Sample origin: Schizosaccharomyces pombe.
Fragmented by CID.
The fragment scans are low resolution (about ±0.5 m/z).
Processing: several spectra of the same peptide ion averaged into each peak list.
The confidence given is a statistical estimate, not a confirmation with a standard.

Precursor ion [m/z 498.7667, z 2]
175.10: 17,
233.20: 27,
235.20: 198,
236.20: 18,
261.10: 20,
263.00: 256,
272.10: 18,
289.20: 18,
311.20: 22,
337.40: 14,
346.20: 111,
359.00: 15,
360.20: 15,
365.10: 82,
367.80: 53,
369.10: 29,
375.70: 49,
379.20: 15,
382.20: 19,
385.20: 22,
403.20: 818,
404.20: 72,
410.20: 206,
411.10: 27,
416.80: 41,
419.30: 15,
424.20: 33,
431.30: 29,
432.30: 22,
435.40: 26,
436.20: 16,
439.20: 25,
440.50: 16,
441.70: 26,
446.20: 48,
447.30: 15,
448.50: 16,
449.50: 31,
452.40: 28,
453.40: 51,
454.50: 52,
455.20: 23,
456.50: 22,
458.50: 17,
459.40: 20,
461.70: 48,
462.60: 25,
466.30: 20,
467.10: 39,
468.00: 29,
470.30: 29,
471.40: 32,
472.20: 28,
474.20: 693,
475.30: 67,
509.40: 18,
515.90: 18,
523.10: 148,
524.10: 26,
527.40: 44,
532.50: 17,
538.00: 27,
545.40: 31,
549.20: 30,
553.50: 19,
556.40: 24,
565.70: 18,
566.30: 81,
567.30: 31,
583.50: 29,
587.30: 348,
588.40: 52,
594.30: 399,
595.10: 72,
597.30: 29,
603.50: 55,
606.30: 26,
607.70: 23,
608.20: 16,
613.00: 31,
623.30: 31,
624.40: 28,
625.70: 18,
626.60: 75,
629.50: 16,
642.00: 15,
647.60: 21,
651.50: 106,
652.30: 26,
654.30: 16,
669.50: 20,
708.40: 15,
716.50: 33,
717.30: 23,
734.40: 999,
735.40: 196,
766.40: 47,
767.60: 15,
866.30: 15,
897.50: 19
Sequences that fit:
- VYFIAGGNR (prob. 99%)
PTMs: none | Elemental formula: C46H69N13O12 | Calculated monoisotopic mass: 995.5189 Da | Intensity explained: 68% | Backbone bonds with an ion: 5 of 8 | Order not shown by the fragments: V1-Y2, G7-R9
Peaks accounted for:
* 346.20 = y3
* 403.20 = y4
* 474.20 = y5
* 587.30 = y6
* 734.40 = y7
* 263.00 = b2
* 410.20 = b3
* 523.10 = b4
* 594.30 = b5
* 651.50 = b6
* 235.20 = a2
* 566.30 = a5
* 404.20 = y4 13C
* 411.10 = b3 13C
* 475.30 = y5 13C
* 524.10 = b4 13C
* 588.40 = y6 13C
* 735.40 = y7 13C